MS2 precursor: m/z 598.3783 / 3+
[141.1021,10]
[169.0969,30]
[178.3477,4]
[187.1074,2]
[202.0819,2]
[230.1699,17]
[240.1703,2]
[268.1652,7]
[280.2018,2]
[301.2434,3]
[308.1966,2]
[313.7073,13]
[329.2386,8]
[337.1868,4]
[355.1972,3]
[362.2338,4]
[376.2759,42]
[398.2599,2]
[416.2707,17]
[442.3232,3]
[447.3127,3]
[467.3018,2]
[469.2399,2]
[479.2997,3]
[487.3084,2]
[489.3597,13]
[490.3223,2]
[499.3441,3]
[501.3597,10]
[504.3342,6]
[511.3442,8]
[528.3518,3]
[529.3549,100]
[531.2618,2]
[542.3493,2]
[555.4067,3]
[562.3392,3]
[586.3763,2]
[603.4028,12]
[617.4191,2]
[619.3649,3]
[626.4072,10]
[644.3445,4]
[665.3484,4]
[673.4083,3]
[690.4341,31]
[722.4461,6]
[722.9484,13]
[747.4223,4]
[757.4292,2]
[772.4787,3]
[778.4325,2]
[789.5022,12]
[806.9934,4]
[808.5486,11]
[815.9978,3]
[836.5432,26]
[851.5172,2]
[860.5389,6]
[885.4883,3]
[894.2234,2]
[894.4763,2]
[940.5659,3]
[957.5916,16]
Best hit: [TMT6plex]-VSLPPIPAVSNIK[TMT6plex], high
Mass error: -5.4 ppm
Order taken from the database: P5-I6
What each peak is: 141.10 internal PA-CO | 169.10 internal PA | 187.11 internal VS | 202.08 internal SN | 230.17 tag ion | 268.17 internal PAV | 301.24 a1 | 308.20 internal LPP | 329.24 b1 | 355.20 internal PAVS | 376.28 y1 | 398.26 b2-H2O | 416.27 b2 | 469.24 internal PAVSN | 479.30 y7++ | 489.36 y2 | 501.36 a3 | 511.34 b3-H2O | 529.35 b3 | 586.38 y3-NH3 | 603.40 y3 | 626.41 b4 | 673.41 y4-NH3 | 690.43 y4 | 772.48 y5-NH3 | 789.50 y5 | 808.55 a6 | 836.54 b6 | 860.54 y6 | 940.57 y7-NH3 | 957.59 y7

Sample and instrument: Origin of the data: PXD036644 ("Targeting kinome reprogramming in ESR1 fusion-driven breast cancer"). The study's record names Homo sapiens and Mus musculus. The study profiles proteome, phosphoproteome and enriched kinome of estrogen receptor-positive breast cancer patient-derived xenograft tumors, including ESR1 fusion-driven models, to find kinase reprogramming that could be targeted. Tumors were compared in multiplexed TMT experiments with deep fractionation and by targeted kinobead assays. Sample details: material: patient-derived xenograft tumor; clinical group: ER-positive breast cancer; fraction: 04. Peptides were produced with trypsin as the protease. Note that the data were acquired on LTQ Orbitrap with HCD fragmentation.